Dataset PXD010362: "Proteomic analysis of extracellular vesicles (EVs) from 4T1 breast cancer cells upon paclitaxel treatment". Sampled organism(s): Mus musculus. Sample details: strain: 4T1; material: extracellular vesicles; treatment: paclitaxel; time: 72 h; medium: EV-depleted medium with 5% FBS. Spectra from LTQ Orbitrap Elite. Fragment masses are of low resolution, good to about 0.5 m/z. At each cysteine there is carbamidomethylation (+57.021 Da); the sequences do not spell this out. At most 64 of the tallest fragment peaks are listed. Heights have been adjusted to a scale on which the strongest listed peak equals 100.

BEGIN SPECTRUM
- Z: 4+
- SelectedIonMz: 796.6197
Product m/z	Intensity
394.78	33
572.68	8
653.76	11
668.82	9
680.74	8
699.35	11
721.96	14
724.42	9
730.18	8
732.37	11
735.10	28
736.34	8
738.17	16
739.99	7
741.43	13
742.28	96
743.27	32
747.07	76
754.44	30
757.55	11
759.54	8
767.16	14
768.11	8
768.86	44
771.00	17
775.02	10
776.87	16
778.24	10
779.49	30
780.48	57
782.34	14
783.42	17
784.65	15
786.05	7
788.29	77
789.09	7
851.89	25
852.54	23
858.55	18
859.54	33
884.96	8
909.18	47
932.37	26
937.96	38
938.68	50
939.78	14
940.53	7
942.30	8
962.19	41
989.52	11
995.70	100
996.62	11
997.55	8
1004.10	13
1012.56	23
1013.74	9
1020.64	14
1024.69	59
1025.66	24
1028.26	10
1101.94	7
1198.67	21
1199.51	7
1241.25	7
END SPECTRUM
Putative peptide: unassigned
Measured neutral mass: 3182.450 Da